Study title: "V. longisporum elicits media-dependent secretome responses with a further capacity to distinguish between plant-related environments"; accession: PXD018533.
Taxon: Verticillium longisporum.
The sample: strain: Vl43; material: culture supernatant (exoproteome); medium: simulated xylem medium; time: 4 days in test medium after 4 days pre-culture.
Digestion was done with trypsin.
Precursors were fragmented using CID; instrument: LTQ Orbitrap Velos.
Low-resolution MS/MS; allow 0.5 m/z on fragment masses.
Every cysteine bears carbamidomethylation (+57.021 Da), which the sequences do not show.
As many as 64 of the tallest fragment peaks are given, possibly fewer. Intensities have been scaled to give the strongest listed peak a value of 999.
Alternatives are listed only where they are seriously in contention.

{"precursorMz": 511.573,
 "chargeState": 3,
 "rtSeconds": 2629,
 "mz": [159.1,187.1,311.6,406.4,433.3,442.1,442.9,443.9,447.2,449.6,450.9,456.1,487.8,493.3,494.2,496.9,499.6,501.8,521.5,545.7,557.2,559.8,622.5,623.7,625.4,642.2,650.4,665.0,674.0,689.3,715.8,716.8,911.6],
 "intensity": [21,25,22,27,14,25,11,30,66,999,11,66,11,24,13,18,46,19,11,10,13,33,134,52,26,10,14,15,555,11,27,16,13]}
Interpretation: DAPMFHIVTN[Deamidated]GN[Deamidated]SK
Est. probability: 0.98
Modified residues: deamidation on N10 and deamidation on N12 | Chemical formula: C66H101N17O23S | Calculated mass: 1531.6977 Da | Cleavages seen: 5 of 13 | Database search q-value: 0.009 | Observed mass: 1531.697 Da
Annotated peaks:
y4 406.4
y6 622.5
y10^2 559.8
y11^2 625.4
y12^2 674.0
y12^3 449.6
b2 187.1
b8 911.6
y6 iso1 623.7